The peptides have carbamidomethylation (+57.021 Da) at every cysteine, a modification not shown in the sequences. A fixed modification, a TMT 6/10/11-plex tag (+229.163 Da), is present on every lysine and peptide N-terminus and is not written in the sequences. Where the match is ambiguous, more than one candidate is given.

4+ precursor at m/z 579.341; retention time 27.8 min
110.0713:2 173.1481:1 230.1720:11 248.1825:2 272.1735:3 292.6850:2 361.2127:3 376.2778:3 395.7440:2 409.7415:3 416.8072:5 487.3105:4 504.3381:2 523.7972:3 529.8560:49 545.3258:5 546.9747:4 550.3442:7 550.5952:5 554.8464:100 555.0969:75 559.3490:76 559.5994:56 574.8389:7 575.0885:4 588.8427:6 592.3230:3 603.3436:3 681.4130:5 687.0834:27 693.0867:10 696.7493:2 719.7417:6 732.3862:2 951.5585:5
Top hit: MLEEKS[+79.9663]PEKVK
Certainty: 99%
Mods: phosphorylation on S6; Chemical formula: C89[13C]16H181N18[15N]4O30PS; Intensity explained: 53%; Bonds covered: 7 of 10; Species: Homo sapiens; Precursor neutral mass: 2313.335 Da
Ions assigned: 230.1720 (cleaved tag); 361.2127 (b1); 376.2778 (y1); 416.8072 (y3++); 529.8560 (y5++); 545.3258 (b5++); 554.8464 (precursor-H3PO4++++); 555.0969 (precursor-H3PO4++++ M+1); 574.8389 (precursor-H2O++++); 575.0885 (precursor-NH3++++); 603.3436 (b3); 732.3862 (b4)

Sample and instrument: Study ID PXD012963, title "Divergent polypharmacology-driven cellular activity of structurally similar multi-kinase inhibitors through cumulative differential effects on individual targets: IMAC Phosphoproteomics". Species sampled: Homo sapiens. H1155 cells treated 3 h with 1 µM drug or DMSO; TMT 6-plex labelling, basic pH reversed-phase fractionation into 12 fractions, IMAC phosphopeptide enrichment; nano C18 LC, 120 min gradient, Q Exactive Plus data-dependent MS/MS. Sample conditions: strain: NCI-H1155; material: cells; health: lung cancer cell line; dose: 1 µM; time: 3 h; extract: IMAC phosphopeptide enrichment; tmt channels: DMSO vehicle, foretinib, cabozantinib (duplicates each). The proteins were cleaved with trypsin.